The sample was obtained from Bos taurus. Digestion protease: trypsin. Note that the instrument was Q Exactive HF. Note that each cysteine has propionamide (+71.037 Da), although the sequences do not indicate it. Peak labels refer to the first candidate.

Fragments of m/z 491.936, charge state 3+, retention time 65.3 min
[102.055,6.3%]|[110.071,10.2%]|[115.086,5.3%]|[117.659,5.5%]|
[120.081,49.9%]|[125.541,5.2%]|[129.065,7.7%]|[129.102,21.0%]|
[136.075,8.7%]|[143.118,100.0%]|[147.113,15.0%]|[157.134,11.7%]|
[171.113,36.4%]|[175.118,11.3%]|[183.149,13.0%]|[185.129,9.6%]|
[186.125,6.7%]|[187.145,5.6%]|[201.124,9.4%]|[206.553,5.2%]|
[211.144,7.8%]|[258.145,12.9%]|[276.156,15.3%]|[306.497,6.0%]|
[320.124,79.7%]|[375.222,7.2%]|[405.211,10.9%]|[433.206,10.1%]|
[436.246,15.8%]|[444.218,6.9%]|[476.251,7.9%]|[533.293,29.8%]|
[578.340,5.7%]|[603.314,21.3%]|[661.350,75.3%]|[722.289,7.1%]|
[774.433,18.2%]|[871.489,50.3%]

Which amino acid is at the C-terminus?
K, lysine.

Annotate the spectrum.
102.055 [Imm-E], 120.081 [Imm-F], 129.065 [internal GA], 129.102 [y1-H2O], 143.118 [a2], 147.113 [y1], 171.113 [b2], 183.149 [internal LP-CO], 201.124 [internal TV], 211.144 [internal LP], 258.145 [y2-H2O], 276.156 [y2], 320.124 [internal FGD], 375.222 [y3], 433.206 [internal FGDL], 436.246 [y9^2], 533.293 [y5], 603.314 [b6], 661.350 [y7], 774.433 [y8], 871.489 [y9]

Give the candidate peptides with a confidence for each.
AVFGDLPLGAGTVEK (prob. 99%)

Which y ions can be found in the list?
y1, y2, y3, y5, y7, y8 and y9.